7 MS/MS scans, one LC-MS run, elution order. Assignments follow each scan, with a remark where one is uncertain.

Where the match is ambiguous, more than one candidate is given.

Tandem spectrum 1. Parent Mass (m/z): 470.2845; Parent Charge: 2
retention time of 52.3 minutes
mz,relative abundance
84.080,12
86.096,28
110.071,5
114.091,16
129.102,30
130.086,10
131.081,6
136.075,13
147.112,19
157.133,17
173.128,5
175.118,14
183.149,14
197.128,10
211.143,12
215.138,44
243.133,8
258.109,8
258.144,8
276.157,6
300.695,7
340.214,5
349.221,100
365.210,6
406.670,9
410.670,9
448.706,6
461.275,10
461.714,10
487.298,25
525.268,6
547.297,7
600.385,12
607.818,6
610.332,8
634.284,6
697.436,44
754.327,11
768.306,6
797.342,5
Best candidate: EIPLSKPR
Conf.: leaning
Peak assignments: {"y1": 175.12, "y4": 487.30, "y5": 600.39, "y5++": 300.70, "y6": 697.44, "y6++": 349.22, "b2": 243.13, "y6-H2O++": 340.21, "a2": 215.14, "precursor-H2O++": 461.28, "int. IP-CO": 183.15, "int. IP": 211.14, "Imm-K-NH3": 84.08, "Imm-L/I": 86.10}

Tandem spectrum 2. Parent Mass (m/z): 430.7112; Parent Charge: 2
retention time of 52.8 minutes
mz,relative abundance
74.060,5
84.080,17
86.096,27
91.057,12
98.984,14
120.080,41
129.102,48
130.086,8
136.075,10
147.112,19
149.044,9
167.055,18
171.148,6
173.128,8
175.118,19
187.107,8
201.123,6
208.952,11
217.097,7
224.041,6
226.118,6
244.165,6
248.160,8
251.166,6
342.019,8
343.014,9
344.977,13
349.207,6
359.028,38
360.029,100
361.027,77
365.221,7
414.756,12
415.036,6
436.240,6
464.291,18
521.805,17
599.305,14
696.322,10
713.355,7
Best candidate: FNYSTTK
Conf.: fairly confident
Peak assignments: {"y1": 147.11, "y2": 248.16, "y3": 349.21, "y4": 436.24, "y5": 599.31, "y6": 713.36, "y1-H2O": 129.10, "y1-NH3": 130.09, "y6-NH3": 696.32, "Imm-T": 74.06, "Imm-K-NH3": 84.08, "Imm-F": 120.08, "Imm-Y": 136.08}

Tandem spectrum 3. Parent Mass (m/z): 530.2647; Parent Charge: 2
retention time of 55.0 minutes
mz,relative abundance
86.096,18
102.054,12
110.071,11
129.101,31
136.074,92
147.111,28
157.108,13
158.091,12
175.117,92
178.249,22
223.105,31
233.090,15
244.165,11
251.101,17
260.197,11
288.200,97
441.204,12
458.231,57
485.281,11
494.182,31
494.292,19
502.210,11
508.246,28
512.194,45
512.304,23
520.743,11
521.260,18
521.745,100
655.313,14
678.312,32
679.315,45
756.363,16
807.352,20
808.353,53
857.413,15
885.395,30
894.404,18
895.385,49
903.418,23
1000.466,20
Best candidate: RSYTFTER
Conf.: fairly confident
Peak assignments: {"y1": 175.12, "y7": 903.42, "b4": 508.25, "b5": 655.31, "b6": 756.36, "b7": 885.40, "y1-H2O": 157.11, "y1-NH3": 158.09, "precursor-H2O++": 521.26, "precursor-NH3++": 521.75, "Imm-E": 102.05, "Imm-Y": 136.07}

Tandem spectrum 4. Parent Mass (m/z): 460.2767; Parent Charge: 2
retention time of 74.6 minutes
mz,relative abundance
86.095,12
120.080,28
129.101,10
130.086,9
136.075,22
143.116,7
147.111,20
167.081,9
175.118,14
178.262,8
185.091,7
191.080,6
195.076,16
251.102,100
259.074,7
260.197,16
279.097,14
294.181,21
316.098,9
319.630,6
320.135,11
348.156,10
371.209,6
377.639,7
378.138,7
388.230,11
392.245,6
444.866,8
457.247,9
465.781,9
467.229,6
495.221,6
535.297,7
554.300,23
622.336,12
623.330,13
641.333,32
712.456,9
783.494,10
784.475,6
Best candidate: not identified

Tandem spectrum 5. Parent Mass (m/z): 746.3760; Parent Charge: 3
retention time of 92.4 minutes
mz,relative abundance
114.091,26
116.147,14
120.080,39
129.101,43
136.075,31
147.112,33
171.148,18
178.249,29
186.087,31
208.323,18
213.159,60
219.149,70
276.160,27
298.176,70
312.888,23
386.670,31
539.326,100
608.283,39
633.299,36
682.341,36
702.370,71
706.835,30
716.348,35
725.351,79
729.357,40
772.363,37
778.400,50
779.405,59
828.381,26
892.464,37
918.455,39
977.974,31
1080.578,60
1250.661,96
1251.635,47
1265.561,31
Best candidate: unknown

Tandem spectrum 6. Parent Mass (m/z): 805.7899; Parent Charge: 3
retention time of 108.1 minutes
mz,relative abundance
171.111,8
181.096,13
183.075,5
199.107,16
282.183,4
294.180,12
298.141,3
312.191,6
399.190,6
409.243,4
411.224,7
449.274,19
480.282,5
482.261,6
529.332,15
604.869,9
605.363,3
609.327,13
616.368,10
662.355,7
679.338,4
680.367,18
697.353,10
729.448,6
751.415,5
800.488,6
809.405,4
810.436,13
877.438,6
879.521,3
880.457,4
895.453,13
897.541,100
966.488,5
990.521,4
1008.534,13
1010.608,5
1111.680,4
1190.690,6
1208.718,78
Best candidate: unidentified

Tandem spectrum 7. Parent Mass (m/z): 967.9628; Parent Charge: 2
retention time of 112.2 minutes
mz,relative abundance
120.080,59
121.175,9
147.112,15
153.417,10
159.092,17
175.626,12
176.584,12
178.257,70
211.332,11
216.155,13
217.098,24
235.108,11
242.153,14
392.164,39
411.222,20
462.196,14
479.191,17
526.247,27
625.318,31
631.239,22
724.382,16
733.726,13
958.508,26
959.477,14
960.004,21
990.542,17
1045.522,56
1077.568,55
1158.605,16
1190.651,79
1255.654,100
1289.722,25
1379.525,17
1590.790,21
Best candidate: unassigned

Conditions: The sample: organism: Saccharomyces cerevisiae. Protease used: trypsin. MS/MS fragmentation: HCD.